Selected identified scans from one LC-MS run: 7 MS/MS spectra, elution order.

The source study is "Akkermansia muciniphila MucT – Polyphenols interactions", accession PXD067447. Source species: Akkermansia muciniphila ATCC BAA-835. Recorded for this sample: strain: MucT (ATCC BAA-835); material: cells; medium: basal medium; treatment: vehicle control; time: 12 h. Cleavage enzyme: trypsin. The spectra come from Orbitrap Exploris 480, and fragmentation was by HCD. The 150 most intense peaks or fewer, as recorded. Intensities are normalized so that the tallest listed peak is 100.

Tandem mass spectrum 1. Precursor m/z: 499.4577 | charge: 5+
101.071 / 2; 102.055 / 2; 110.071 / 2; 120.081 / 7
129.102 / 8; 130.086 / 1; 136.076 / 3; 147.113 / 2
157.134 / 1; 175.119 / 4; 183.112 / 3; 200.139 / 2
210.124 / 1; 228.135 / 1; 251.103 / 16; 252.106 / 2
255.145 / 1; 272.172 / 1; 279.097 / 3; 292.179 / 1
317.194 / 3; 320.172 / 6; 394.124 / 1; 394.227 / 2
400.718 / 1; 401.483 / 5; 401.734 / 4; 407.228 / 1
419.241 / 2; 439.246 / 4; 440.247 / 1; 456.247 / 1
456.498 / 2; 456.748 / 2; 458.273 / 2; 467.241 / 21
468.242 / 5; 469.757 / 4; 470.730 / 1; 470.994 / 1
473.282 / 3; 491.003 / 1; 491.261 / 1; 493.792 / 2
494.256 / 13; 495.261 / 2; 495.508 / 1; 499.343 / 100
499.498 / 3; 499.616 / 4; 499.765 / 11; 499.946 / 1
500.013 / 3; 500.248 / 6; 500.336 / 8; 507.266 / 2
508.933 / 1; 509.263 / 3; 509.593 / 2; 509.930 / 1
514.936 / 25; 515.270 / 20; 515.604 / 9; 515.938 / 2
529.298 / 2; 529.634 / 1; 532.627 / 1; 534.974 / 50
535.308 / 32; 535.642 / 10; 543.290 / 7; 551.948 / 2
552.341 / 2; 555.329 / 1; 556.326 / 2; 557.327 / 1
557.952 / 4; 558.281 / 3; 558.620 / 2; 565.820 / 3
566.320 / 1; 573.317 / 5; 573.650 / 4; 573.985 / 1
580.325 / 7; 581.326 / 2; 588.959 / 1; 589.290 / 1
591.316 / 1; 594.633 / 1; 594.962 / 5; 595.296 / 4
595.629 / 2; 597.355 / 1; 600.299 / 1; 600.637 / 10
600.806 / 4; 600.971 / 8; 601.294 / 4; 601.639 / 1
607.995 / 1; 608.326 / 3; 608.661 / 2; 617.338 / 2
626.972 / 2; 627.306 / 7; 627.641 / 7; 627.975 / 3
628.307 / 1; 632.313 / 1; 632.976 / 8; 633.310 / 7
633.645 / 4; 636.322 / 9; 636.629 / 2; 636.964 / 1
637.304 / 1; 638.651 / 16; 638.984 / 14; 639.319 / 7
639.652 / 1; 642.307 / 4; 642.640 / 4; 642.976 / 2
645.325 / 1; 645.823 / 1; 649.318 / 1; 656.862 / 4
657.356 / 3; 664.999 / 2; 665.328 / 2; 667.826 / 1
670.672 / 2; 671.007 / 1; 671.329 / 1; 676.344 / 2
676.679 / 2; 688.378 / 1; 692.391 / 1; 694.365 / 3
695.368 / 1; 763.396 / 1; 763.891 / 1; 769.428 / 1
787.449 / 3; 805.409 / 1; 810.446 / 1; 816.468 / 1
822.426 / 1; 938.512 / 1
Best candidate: RYFLNQEPRFEAERHTPFR (confidence 99%)
Elemental formula: C113H165N35O30
Error: +2.4 ppm
Explained intensity: 30%
Cleavages seen: 12 of 18
Residues whose order the peaks leave open: R1-Y2, P8-R9, A12-E13, R14-T16, P17-F18
Identified fragments:
mz,ion
101.071,immonium Q
102.055,immonium E
110.071,immonium H
120.081,immonium F
136.076,immonium Y
175.119,y1
210.124,y3^2+
292.179,a2
320.172,b2
407.228,y6^2+
419.241,y3
439.246,a3
440.247,a3 isotope
467.241,b3
468.242,b3 isotope
507.266,y8^2+
514.936,y12^3+
515.270,y12^3+ isotope
515.604,y12^3+ 2nd isotope
515.938,y12^3+ 3rd isotope
557.952,y13^3+
580.325,b4
581.326,b4 isotope
600.637,y14^3+
600.971,y14^3+ isotope
636.322,y10-H2O^2+
638.651,y15^3+
638.984,y15^3+ isotope
639.319,y15^3+ 2nd isotope
639.652,y15^3+ 3rd isotope
645.325,y10^2+
645.823,y10^2+ isotope
676.344,b10^2+
694.365,b5
695.368,b5 isotope
822.426,b6

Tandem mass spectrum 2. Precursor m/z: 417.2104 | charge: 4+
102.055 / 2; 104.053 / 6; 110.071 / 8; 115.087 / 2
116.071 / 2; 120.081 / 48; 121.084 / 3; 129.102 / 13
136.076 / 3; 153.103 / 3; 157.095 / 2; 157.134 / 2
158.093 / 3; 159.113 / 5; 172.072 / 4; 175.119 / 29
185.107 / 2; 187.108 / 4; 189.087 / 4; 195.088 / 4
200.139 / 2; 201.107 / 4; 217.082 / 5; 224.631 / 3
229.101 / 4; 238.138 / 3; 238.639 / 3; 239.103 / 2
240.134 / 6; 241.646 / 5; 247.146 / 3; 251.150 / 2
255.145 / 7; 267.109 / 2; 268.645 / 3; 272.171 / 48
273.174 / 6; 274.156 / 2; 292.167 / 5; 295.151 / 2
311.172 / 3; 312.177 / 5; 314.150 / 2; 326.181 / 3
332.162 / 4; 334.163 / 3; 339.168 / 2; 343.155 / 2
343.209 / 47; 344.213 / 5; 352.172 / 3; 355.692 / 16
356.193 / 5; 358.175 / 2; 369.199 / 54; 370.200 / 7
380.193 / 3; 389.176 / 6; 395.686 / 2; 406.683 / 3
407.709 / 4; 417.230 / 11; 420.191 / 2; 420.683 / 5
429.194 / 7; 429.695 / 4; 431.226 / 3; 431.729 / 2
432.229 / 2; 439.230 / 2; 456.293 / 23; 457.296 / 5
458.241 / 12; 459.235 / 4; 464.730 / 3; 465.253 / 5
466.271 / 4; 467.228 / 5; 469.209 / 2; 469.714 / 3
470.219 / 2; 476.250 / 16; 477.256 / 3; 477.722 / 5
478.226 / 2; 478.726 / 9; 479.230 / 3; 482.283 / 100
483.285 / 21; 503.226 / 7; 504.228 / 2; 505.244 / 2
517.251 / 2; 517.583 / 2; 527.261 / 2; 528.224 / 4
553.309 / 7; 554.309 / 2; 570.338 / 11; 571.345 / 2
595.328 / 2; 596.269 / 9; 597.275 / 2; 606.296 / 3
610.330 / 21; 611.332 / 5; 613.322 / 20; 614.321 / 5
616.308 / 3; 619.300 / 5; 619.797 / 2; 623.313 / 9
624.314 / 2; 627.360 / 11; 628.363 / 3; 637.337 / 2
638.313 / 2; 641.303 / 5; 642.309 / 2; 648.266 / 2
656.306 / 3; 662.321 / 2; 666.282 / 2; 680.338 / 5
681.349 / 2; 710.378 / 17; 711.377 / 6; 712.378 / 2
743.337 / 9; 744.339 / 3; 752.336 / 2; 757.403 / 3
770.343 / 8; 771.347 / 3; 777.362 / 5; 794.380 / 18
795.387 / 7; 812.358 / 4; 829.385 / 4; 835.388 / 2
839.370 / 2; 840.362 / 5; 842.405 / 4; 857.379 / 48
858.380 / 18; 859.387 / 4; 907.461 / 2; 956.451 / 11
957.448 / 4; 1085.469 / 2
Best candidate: VSELHEFNPMLGHR (confidence 99%)
Elemental formula: C73H112N22O21S
Error: +1.9 ppm
Explained intensity: 43%
Cleavages seen: 9 of 13
Residues whose order the peaks leave open: V1-S2, E3-L4, H5-F7
Identified fragments:
mz,ion
102.055,immonium E
104.053,immonium M
110.071,immonium H
120.081,immonium F
121.084,immonium F isotope
158.093,y1-NH3
159.113,a2
175.119,y1
185.107,y3^2+
187.108,b2
189.087,int(SE-CO)
195.088,int(GH)
201.107,int(PM-CO)
217.082,int(SE)
229.101,int(PM)
241.646,y4^2+
251.150,int(LH)
267.109,int(HE)
295.151,y2-NH3
312.177,y2
339.168,b6-H2O^2+
352.172,y3-NH3
355.692,y6^2+
356.193,y6^2+ isotope
369.199,y3
370.200,y3 isotope
380.193,int(ELH)
465.253,y4-NH3
467.228,int(SELH)
478.726,b8^2+
479.230,b8^2+ isotope
482.283,y4
483.285,y4 isotope
527.261,int(LHEF)
528.224,int(HEFN)
613.322,y5
614.321,y5 isotope
619.300,y10^2+
619.797,y10^2+ isotope
710.378,y6
711.377,y6 isotope
712.378,y6 2nd isotope
842.405,b7
956.451,b8
957.448,b8 isotope
Probable co-eluting peptide: KYPSFGNLAPR, charge 3, m/z 417.23; its peaks: y2 272.171, b2 292.167, y3 343.209, y4 456.293, b4 476.250, y5 570.338, y6 627.360, b6 680.338, b7 794.380

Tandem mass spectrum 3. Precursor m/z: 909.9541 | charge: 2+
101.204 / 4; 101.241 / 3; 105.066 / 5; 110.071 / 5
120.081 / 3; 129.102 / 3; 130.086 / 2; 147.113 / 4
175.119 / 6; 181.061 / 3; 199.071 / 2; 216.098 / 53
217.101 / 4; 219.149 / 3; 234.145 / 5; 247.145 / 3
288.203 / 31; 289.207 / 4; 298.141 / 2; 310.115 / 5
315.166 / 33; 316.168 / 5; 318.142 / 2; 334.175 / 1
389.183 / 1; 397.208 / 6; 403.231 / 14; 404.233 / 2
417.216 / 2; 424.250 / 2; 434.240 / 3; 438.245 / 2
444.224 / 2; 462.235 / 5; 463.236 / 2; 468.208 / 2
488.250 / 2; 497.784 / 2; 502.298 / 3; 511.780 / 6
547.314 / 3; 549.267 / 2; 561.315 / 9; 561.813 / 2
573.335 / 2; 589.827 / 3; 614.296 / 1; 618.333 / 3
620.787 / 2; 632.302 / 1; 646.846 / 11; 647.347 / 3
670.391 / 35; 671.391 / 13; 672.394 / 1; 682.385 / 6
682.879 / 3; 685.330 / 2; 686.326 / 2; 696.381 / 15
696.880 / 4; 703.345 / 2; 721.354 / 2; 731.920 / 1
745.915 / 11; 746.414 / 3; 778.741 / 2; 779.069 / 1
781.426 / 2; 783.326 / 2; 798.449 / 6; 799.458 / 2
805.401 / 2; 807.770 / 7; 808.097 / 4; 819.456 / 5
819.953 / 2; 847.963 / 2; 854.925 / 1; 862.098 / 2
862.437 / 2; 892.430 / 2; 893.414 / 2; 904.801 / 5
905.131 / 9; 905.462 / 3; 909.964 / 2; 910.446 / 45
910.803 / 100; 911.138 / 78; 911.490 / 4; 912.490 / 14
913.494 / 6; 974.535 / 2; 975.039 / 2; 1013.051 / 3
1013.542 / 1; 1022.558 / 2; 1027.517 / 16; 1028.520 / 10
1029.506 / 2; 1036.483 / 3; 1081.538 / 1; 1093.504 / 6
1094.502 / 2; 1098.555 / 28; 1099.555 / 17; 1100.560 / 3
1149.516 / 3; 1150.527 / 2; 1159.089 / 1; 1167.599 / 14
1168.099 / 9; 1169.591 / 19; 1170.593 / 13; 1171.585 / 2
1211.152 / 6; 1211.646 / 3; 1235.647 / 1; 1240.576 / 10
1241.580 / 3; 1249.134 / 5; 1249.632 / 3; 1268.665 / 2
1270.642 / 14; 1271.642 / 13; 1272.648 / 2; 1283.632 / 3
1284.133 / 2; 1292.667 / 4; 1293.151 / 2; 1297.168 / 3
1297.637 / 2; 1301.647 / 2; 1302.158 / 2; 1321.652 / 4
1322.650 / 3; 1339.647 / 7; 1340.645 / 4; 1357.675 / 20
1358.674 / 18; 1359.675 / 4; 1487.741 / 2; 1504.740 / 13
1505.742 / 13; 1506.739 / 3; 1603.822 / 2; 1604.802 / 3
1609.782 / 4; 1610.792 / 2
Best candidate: SQVFSTAADNQPAVDIR (confidence 99%)
Elemental formula: C77H123N23O28
Error: +1.6 ppm
Explained intensity: 46%
Cleavages seen: 15 of 16
Residues whose order the peaks leave open: S1-Q2
Identified fragments:
mz,ion
120.081,immonium F
175.119,y1
199.071,b2-NH3
216.098,b2
217.101,b2 isotope
219.149,int(VF-CO)
247.145,int(VF)
288.203,y2
289.207,y2 isotope
298.141,b3-NH3
315.166,b3
316.168,int(VFS-H2O)
334.175,int(VFS)
403.231,y3
404.233,y3 isotope
434.240,a4
444.224,b4-H2O
462.235,b4
463.236,b4 isotope
502.298,y4
549.267,b5
573.335,y5
632.302,b6-H2O
670.391,y6
671.391,y6 isotope
672.394,y6 2nd isotope
703.345,b7-H2O
721.354,b7
781.426,y7-NH3
798.449,y7
799.458,y7 isotope
912.490,y8
913.494,y8 isotope
1027.517,y9
1028.520,y9 isotope
1081.538,y10-NH3
1098.555,y10
1099.555,y10 isotope
1100.560,y10 2nd isotope
1149.516,b11
1150.527,b11 isotope
1169.591,y11
1170.593,y11 isotope
1270.642,y12
1271.642,y12 isotope
1272.648,y12 2nd isotope
1357.675,y13
1358.674,y13 isotope
1359.675,y13 2nd isotope
1504.740,y14
1505.742,y14 isotope
1506.739,y14 2nd isotope
1603.822,y15

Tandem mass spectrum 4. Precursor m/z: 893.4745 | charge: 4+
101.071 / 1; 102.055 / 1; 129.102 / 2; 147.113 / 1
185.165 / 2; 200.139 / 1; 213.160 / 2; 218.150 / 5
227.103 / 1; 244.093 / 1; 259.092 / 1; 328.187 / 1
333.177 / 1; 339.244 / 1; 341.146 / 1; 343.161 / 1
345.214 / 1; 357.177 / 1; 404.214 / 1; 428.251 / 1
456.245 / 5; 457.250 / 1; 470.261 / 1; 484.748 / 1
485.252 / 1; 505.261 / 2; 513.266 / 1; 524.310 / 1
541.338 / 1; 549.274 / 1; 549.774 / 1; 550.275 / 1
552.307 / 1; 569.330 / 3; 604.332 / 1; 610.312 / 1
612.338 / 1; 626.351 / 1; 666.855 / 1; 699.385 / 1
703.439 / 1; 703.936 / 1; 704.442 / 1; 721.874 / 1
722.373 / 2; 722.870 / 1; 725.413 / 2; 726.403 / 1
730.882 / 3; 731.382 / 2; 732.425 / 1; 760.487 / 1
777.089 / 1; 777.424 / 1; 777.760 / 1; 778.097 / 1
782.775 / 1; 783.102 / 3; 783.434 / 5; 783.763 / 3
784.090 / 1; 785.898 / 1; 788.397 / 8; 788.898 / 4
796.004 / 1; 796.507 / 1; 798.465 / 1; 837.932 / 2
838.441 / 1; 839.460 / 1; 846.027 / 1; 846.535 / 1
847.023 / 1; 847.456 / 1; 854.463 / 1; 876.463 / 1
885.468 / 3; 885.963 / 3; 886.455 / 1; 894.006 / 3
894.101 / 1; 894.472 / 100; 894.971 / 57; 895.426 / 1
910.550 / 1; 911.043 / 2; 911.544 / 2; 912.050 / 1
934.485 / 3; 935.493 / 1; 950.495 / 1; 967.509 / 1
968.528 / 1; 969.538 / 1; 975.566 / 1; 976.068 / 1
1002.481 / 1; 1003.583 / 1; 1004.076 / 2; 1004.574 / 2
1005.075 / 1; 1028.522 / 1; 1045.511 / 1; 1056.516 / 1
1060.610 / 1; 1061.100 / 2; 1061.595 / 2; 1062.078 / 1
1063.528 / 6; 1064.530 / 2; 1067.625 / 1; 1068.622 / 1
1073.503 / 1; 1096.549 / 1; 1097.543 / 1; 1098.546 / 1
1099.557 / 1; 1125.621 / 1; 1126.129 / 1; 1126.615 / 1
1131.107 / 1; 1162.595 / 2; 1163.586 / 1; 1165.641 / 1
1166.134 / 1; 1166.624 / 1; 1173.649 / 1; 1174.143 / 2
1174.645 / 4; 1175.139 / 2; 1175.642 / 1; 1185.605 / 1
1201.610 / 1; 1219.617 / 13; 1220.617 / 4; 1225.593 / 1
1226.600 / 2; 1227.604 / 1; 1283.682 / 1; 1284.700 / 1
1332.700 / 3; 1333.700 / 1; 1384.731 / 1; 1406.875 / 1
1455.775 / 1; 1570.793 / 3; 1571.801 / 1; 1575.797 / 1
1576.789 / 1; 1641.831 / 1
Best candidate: GAPLKEELEEEPENGEETALPIKVAVVGRPNAGK (confidence 90%)
Elemental formula: C155H256N42O54
Error: +3.1 ppm
Explained intensity: 5%
Cleavages seen: 12 of 33
Residues whose order the peaks leave open: G1-E9, P12-E13, G15-E16, T18-L20, P21-K23, V24-V26, G28-G33
Identified fragments:
mz,ion
101.071,a2
102.055,immonium E
129.102,y1-H2O
147.113,y1
699.385,y7
703.439,y14^2+
703.936,y14^2+ isotope
704.442,y14^2+ 2nd isotope
782.775,y23^3+
798.465,y8
846.027,y17^2+
910.550,y18^2+
950.495,b9-NH3
967.509,b9
1003.583,y20^2+
1060.610,y21^2+
1067.625,y11
1068.622,y11 isotope
1096.549,b10
1173.649,y23^2+
1225.593,b11
1226.600,b11 isotope
1227.604,b11 2nd isotope

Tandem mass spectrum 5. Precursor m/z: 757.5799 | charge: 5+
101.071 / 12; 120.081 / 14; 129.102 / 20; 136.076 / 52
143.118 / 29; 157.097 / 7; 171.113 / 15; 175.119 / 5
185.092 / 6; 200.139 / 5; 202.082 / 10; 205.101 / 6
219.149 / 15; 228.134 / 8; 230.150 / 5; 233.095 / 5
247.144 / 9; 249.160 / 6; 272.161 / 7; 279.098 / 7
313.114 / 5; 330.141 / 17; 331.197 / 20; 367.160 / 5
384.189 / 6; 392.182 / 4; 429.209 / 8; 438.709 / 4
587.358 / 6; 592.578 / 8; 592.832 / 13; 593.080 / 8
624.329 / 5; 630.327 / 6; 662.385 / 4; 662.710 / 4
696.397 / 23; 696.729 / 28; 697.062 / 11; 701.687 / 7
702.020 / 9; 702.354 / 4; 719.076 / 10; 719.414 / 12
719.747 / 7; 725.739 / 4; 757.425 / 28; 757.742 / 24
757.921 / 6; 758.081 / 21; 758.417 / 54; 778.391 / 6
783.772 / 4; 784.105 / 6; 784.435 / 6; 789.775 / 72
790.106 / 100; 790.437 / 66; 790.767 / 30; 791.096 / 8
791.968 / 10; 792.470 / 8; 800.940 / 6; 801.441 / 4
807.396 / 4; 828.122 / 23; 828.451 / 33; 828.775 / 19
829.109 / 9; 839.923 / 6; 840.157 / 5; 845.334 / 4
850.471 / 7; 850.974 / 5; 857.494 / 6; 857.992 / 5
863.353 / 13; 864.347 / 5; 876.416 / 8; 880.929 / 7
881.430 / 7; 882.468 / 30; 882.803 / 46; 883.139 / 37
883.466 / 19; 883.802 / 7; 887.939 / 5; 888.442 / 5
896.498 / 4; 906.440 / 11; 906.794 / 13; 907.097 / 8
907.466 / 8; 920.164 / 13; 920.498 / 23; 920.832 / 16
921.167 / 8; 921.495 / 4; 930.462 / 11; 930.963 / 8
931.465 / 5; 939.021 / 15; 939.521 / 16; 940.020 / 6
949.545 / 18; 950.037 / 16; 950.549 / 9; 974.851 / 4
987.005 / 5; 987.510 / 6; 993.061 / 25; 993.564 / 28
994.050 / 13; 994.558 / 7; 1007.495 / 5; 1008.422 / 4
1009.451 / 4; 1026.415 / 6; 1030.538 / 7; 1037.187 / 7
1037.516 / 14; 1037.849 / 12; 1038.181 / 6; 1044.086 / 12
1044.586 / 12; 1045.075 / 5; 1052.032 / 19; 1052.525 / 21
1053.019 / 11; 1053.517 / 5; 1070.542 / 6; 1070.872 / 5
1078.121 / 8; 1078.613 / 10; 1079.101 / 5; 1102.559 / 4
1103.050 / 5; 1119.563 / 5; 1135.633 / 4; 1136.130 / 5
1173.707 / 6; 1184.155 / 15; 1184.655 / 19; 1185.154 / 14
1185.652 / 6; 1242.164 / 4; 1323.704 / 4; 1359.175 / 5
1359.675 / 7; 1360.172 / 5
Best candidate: SNQVFVYTKPGMDITPTVMKELNKDAPEGFDPSK (confidence 90%)
Elemental formula: C168H263N41O54S2
Error: +2.5 ppm
Explained intensity: 19%
Cleavages seen: 10 of 33
Residues whose order the peaks leave open: S1-N2, F5-V6, Y7-K9, P10-I14, P16-K20, E21-A26, P27-D31, P32-K34
Identified fragments:
mz,ion
101.071,immonium Q
120.081,immonium F
129.102,y1-H2O
136.076,immonium Y
157.097,y3-H2O^2+
202.082,b2
313.114,b3-NH3
330.141,b3
331.197,y3
429.209,b4
438.709,y8^2+
701.687,y19^3+
702.020,y19^3+ isotope
702.354,y19^3+ 2nd isotope
876.416,y8
880.929,b16-H2O^2+
881.430,b16-H2O^2+ isotope
906.440,y25^3+
1037.187,y28^3+
1037.516,y28^3+ isotope
1037.849,y28^3+ 2nd isotope
1038.181,y28^3+ 3rd isotope
1052.032,y19^2+
1052.525,y19^2+ isotope
1053.019,y19^2+ 2nd isotope
1053.517,y19^2+ 3rd isotope
1102.559,y20^2+
1119.563,b20^2+
1359.175,y25^2+
1359.675,y25^2+ isotope
1360.172,y25^2+ 2nd isotope

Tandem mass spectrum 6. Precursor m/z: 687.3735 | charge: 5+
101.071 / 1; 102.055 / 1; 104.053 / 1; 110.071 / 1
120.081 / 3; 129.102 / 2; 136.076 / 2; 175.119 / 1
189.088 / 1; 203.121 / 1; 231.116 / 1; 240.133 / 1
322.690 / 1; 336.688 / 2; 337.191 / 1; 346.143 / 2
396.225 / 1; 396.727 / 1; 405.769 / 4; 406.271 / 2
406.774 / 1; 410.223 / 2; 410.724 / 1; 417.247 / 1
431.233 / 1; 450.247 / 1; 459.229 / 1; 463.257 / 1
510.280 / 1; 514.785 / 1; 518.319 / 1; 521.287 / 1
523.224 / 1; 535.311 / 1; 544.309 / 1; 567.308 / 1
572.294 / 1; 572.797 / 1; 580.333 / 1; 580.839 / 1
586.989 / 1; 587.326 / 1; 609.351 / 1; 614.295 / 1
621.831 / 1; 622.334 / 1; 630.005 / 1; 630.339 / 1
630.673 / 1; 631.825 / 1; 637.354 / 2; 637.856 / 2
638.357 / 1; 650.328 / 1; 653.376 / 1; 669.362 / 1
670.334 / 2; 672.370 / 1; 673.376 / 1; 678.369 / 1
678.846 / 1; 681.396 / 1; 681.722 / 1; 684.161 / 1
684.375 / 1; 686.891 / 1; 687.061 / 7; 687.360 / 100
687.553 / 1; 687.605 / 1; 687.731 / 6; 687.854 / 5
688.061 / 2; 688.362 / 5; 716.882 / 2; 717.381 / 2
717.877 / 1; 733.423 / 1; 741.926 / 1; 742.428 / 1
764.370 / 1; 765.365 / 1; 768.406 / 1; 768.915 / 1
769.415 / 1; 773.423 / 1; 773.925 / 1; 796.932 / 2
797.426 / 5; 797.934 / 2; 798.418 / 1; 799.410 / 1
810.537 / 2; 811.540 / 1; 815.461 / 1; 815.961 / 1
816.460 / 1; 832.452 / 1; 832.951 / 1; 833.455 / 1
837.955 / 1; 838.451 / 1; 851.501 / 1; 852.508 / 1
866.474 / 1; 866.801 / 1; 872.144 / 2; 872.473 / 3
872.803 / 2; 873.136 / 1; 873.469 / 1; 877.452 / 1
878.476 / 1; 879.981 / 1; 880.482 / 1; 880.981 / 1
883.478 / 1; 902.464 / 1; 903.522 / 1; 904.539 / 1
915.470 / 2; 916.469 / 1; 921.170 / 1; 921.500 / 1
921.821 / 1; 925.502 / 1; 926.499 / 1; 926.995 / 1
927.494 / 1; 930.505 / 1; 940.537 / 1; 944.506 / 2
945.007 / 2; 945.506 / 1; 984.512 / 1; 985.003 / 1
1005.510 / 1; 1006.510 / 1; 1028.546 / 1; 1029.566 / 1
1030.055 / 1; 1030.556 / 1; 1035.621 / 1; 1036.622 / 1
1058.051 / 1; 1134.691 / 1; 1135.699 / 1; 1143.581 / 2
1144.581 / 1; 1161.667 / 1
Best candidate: RHIQHFPVRTPIFEELGIEKQINEAFQR (confidence 99%)
Elemental formula: C156H242N46O42
Error: +2.8 ppm
Explained intensity: 20%
Cleavages seen: 18 of 27
Residues whose order the peaks leave open: R1-Q4, P7-I12, F26-Q27
Identified fragments:
mz,ion
101.071,immonium Q
102.055,immonium E
110.071,immonium H
120.081,immonium F
175.119,y1
336.688,b5^2+
337.191,b5^2+ isotope
410.223,b6^2+
410.724,b6^2+ isotope
450.247,y3
521.287,y4
535.311,b4
567.308,y9^2+
586.989,b14^3+
587.326,b14^3+ isotope
630.005,b15^3+
630.339,b15^3+ isotope
630.673,b15^3+ 2nd isotope
631.825,y10^2+
650.328,y5
672.370,b5
673.376,b5 isotope
716.882,y12^2+
717.381,y12^2+ isotope
717.877,y12^2+ 2nd isotope
741.926,b12^2+
742.428,b12^2+ isotope
764.370,y6
773.423,y13^2+
773.925,y13^2+ isotope
815.461,b13^2+
815.961,b13^2+ isotope
816.460,b13^2+ 2nd isotope
837.955,y14^2+
838.451,y14^2+ isotope
872.144,y22^3+
872.473,y22^3+ isotope
872.803,y22^3+ 2nd isotope
873.136,y22^3+ 3rd isotope
877.452,y7
879.981,b14^2+
880.482,b14^2+ isotope
880.981,b14^2+ 2nd isotope
902.464,y15^2+
921.170,y23^3+
921.500,y23^3+ isotope
944.506,b15^2+
945.007,b15^2+ isotope
945.506,b15^2+ 2nd isotope
1005.510,y8
1006.510,y8 isotope
1029.566,b17^2+
Probable co-eluting peptide: MVDIFDHVLER, charge 2, m/z 687.35; its peaks: b2 231.116, b3 346.143, y3 417.247, b4 459.229, y5 653.376, y6 768.406, y7 915.470, y8 1028.546, y9 1143.581

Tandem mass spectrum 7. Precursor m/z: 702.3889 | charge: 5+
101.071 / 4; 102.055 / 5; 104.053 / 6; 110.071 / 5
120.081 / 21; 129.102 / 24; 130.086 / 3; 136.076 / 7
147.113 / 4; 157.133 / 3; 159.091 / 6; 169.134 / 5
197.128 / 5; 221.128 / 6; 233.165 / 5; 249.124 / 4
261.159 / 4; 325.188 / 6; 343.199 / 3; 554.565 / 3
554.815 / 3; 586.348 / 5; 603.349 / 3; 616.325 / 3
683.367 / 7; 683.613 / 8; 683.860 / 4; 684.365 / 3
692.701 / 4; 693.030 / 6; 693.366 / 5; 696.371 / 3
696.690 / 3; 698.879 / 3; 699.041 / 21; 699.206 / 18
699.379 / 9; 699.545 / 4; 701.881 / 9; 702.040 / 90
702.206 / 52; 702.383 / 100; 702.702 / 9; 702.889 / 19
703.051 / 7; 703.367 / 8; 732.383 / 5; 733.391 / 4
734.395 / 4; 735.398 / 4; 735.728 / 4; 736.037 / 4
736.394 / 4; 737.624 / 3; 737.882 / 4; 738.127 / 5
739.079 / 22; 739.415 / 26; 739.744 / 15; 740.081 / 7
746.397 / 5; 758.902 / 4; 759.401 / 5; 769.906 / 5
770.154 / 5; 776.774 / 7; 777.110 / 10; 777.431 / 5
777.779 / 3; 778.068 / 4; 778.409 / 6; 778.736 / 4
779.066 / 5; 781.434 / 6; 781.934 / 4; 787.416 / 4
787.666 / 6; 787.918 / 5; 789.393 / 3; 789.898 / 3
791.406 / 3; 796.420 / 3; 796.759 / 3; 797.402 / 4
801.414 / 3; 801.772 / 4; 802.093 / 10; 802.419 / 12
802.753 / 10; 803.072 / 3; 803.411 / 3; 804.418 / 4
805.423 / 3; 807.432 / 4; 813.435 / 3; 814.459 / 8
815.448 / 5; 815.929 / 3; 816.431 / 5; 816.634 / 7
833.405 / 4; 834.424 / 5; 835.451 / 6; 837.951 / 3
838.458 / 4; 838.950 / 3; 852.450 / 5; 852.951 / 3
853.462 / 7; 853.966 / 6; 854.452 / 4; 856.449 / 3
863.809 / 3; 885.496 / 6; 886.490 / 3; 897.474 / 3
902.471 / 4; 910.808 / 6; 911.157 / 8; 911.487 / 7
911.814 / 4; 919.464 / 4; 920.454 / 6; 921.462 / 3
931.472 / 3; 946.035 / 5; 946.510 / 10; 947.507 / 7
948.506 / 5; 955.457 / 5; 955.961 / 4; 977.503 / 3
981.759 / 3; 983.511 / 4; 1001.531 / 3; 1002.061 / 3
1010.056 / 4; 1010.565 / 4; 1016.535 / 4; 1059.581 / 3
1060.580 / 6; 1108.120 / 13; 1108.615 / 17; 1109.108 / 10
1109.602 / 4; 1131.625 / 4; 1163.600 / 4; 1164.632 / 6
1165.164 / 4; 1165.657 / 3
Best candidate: AGITFGGQSTFILPVQGKPGKFIFMADIWRPK (confidence 90%)
Elemental formula: C167H255N41O40S
Error: +5.1 ppm
Explained intensity: 35%
Cleavages seen: 14 of 31
Residues whose order the peaks leave open: A1-T4, F5-T10, F11-I12, G17-K18, P19-I23, D27-I28, W29-P31
Identified fragments:
mz,ion
101.071,a2
104.053,immonium M
120.081,immonium F
129.102,y1-H2O
130.086,y1-NH3
147.113,y1
159.091,immonium W
325.188,b4-H2O
343.199,b4
586.348,y4
702.383,p^5+
739.079,y19^3+
739.415,y19^3+ isotope
739.744,y19^3+ 2nd isotope
740.081,y19^3+ 3rd isotope
776.774,y20^3+
777.110,y20^3+ isotope
796.420,y13-NH3^2+
814.459,y6
853.462,y14^2+
853.966,y14^2+ isotope
885.496,y7
920.454,b10
921.462,b10 isotope
946.035,y16^2+
1001.531,y17-NH3^2+
1010.056,y17^2+
1010.565,y17^2+ isotope
1016.535,y8
1059.581,y18^2+
1108.120,y19^2+
1108.615,y19^2+ isotope
1109.108,y19^2+ 2nd isotope
1109.602,y19^2+ 3rd isotope
1163.600,y9
1164.632,b23-NH3^2+